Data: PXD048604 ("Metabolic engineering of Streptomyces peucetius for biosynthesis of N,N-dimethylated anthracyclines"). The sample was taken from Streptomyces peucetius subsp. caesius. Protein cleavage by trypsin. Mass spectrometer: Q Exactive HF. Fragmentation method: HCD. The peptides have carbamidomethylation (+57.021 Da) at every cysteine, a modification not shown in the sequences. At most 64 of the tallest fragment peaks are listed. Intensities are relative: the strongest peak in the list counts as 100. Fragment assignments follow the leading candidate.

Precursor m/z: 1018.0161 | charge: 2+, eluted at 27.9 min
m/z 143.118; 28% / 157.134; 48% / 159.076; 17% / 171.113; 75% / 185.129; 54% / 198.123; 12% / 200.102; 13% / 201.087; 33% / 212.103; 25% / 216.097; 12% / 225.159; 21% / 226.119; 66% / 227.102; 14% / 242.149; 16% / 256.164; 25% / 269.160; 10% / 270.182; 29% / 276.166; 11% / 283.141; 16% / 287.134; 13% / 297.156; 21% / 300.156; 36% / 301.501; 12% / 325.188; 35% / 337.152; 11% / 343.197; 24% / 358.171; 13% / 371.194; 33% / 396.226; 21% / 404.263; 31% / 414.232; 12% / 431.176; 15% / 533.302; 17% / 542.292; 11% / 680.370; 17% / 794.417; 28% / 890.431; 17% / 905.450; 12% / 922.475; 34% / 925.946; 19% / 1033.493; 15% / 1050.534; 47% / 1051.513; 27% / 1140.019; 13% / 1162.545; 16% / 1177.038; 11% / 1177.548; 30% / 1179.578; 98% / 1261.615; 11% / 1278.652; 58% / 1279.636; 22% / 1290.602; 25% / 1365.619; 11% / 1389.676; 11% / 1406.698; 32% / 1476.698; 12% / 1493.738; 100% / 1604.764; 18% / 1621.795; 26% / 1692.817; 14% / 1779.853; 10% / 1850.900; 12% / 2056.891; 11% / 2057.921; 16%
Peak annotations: 1493.738 -> y(12) | 1179.578 -> y(9) | 1278.652 -> y(10) | 185.129 -> b(2) | 157.134 -> a(2) | 1050.534 -> y(8) | 325.188 -> b(4)-H2O | 922.475 -> y(7) | 1406.698 -> y(11) | 404.263 -> y(3) | 794.417 -> y(6) | 1621.795 -> y(13) | 256.164 -> b(3) | 343.197 -> b(4) | 396.226 -> b(5)-H2O | 925.946 -> y(16)^2 | 1604.764 -> y(13)-NH3 | 533.302 -> y(4) | 890.431 -> y(15)^2 | 680.370 -> y(5) | 159.076 -> int(AS) | 1162.545 -> y(9)-NH3 | 1033.493 -> y(8)-NH3 | 1692.817 -> y(14) | 200.102 -> int(AQ) | 287.134 -> int(SAQ) | 358.171 -> int(ASAQ) | 1476.698 -> y(12)-NH3 | 414.232 -> b(5) | 905.450 -> y(7)-NH3 | 1850.900 -> y(16) | 216.097 -> int(QS) | 1389.676 -> y(11)-NH3 | 1261.615 -> y(10)-NH3 | 542.292 -> b(6) | 1779.853 -> y(15)
Best candidate: AIASAQSQVEQQNFETRK
Probability: 99%
Molecular formula: C85H139N27O31
Calculated mass: 2034.0130 Da
Precursor mass error: +2.3 ppm
Bond coverage: 14 of 17
Organism: Streptomyces peucetius
Stretches of unproven order: A1-I2, T16-K18